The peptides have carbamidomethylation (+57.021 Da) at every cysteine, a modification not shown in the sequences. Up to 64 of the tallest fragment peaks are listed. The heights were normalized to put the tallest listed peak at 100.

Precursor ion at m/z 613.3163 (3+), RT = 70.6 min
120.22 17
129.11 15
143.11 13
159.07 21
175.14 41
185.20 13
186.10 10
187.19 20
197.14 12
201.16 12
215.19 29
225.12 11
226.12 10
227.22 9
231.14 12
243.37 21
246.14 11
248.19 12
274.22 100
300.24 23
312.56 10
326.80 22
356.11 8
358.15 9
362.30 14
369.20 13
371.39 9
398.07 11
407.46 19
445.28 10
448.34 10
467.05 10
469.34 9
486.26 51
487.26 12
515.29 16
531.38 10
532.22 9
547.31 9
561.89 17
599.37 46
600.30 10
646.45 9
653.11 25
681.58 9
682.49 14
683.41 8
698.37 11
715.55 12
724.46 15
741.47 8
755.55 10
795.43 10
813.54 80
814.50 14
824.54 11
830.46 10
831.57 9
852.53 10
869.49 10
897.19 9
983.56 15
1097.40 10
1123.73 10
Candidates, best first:
1. QFWAHAVENGVLPDVR (almost certain, 99%)
Molecular formula: C84H124N24O23 | Theoretical neutral mass: 1836.9271 Da | Mass error: -0.0 ppm | Explained intensity: 39% | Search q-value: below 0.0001 | Protein match: Probable malate:quinone oxidoreductase (mqo, A0QVL2) | Residues: 97-112 | Organism: Mycolicibacterium smegmatis | Precursor neutral mass: 1836.927 Da | Order taken from the database: Q1-A6, V7-E8, P13-D14
What each peak is:
120.22 imm F
159.07 imm W
175.14 y1
248.19 a2
274.22 y2
300.24 y5(2+)
445.28 b3-NH3
486.26 y4
487.26 y4+i
515.29 b4-H2O
561.89 b10-H2O(2+)
599.37 y5
600.30 y5+i
698.37 y6
741.47 b6
755.55 y7
869.49 y8

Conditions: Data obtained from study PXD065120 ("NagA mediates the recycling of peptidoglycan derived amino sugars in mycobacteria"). Organism(s): Mycolicibacterium smegmatis. Sample conditions: material: whole cells; medium: Middlebrook 7H9; time: mid-exponential phase (OD600 0.8); genotype: wild type. Digest: trypsin. Measurements were performed with Orbitrap Fusion as the instrument. Low-resolution MS/MS; allow 0.5 m/z on fragment masses.